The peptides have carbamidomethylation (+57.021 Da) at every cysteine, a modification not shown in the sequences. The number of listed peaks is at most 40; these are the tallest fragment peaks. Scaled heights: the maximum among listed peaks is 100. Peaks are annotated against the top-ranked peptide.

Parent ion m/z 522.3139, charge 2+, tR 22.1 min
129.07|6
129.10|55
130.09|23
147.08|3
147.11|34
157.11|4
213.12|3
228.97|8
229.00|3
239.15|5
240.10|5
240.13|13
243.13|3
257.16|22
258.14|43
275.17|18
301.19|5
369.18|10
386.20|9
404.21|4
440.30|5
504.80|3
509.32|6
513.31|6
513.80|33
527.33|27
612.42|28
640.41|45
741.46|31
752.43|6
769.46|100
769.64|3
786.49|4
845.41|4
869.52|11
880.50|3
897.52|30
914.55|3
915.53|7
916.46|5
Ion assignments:
m/z 129.10: y1-H2O+
m/z 130.09: y1-NH3+
m/z 147.11: y1+
m/z 243.13: internal IE
m/z 257.16: y2-H2O+
m/z 258.14: y2-NH3+
m/z 275.17: y2+
m/z 386.20: y3-H2O+
m/z 404.21: y3+
m/z 440.30: b4+
m/z 509.32: b5-H2O+
m/z 513.31: precursor-H2O++
m/z 513.80: precursor-NH3++
m/z 527.33: b5+
m/z 612.42: a6+
m/z 640.41: b6+
m/z 741.46: a7+
m/z 752.43: b7-NH3+
m/z 769.46: b7+
m/z 869.52: a8+
m/z 897.52: b8+
Call: RLVASIEQK (confidence 99%)
Monoisotopic mass: 1042.6135 Da
Error: -0.2 ppm
Backbone bonds with an ion: 5 of 8
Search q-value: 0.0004
Order taken from the database: R1-A4

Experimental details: Sample details: organism: Metallosphaera javensis; material: whole cells; treatment: none (host monoculture). Protein digestion was performed with trypsin. Instrument used: Orbitrap Exploris 480. Fragmentation used: HCD.